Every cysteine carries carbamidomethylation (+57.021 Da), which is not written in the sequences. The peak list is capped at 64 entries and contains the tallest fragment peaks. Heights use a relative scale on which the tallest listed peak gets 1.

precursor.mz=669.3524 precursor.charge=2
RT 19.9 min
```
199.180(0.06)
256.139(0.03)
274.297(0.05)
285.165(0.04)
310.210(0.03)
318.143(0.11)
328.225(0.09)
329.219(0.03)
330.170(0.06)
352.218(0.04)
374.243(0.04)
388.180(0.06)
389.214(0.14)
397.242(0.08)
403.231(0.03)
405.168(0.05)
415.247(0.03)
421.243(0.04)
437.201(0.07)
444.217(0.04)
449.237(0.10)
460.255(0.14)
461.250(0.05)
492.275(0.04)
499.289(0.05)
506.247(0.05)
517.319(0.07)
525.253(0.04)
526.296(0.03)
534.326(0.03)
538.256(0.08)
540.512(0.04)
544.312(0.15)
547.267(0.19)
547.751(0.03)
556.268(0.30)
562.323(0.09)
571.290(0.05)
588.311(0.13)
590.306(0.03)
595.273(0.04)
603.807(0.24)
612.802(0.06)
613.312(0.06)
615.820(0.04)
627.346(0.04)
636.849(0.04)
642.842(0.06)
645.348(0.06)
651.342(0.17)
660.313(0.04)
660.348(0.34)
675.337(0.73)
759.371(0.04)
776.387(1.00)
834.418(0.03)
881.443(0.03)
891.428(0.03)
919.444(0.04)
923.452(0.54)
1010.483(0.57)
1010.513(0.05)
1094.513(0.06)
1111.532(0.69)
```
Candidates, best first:
1. LLTSFTSQAVDR: 0.99
Theoretical neutral mass: 1336.6987 Da
Precursor mass error: -6.3 ppm
Bond coverage: 8 of 11
From protein: Pericentrin (PCNT, O95613)
Measured neutral mass: 1336.690 Da
Residues the ladder does not order: V10-R12
Marked peaks:
| m/z | ion |
|---|---|
| 199.18 | a2 |
| 310.21 | b3-H2O |
| 328.23 | b3 |
| 388.18 | int TSQA |
| 389.21 | y3 |
| 397.24 | b4-H2O |
| 415.25 | b4 |
| 437.20 | int TSFT |
| 449.24 | int LTSF |
| 460.26 | y4 |
| 534.33 | a5 |
| 544.31 | b5-H2O |
| 547.27 | y10-H2O++ |
| 547.75 | y10-NH3++ |
| 556.27 | y10++ |
| 562.32 | b5 |
| 571.29 | y5-NH3 |
| 588.31 | y5 |
| 603.81 | y11-H2O++ |
| 645.35 | b6-H2O |
| 660.35 | p-H2O++ |
| 675.34 | y6 |
| 759.37 | y7-NH3 |
| 776.39 | y7 |
| 923.45 | y8 |
| 1010.48 | y9 |
| 1094.51 | y10-NH3 |
| 1111.53 | y10 |

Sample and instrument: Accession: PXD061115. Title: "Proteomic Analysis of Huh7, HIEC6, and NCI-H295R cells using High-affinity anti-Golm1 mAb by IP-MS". The origin of the sample is Homo sapiens. Sample conditions: strain: HIEC-6; treatment: control IgG pull-down; extract: immunoprecipitation. Proteins were subjected to digestion with trypsin. What were the spectra measured on? Bruker Daltonics timsTOF series.